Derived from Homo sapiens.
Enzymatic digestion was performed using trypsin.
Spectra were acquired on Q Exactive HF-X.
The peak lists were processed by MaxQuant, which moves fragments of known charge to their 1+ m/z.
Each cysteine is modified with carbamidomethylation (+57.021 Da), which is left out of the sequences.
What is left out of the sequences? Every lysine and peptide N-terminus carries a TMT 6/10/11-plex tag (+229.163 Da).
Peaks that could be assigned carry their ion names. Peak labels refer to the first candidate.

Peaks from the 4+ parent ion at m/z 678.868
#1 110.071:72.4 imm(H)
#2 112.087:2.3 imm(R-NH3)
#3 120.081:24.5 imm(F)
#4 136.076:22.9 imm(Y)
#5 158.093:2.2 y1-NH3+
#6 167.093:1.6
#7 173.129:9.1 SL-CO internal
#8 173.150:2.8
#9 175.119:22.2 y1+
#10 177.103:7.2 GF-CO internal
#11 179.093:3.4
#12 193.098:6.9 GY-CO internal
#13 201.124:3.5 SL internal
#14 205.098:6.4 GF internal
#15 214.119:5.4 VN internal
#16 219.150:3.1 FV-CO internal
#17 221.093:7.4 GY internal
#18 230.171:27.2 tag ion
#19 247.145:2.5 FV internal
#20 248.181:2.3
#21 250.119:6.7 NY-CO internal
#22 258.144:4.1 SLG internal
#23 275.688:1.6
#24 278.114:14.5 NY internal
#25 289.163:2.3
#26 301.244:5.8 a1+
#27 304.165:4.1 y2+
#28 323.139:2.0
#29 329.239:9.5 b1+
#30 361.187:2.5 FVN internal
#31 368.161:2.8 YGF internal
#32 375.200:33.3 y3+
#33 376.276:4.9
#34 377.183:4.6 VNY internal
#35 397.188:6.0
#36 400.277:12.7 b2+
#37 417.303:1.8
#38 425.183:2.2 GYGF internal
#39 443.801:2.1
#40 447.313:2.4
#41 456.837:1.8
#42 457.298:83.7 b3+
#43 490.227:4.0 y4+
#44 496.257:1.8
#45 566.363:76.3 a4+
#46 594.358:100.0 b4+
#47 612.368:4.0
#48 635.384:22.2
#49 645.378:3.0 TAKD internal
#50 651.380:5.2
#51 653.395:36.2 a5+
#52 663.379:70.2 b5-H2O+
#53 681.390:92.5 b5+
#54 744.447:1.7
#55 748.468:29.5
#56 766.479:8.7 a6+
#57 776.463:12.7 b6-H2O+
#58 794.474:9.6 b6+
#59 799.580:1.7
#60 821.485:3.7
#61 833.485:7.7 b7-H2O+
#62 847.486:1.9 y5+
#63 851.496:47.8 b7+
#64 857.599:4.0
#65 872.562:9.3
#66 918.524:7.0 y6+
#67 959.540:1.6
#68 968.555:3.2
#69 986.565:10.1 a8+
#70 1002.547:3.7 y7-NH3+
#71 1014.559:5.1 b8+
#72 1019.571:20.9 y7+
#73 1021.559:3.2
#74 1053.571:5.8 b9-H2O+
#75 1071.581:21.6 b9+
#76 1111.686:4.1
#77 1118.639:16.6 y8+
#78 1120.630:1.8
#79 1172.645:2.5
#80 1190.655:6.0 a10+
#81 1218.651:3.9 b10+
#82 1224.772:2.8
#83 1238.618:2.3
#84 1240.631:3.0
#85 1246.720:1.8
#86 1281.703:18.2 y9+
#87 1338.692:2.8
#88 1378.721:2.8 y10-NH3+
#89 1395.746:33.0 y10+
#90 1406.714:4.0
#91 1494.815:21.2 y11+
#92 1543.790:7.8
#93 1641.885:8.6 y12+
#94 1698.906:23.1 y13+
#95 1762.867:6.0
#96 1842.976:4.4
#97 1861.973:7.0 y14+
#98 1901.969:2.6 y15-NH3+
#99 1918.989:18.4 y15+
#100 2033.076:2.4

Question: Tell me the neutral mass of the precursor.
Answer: 2711.443 Da, found by subtracting 1.00728 from the m/z and multiplying the difference by 4.

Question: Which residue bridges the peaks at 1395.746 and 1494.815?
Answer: Subtraction gives 99.069, which matches the residue mass of valine (V) (99.068).

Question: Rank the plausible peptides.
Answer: VAGHSLGYGFVNYVTAKDAER (very high)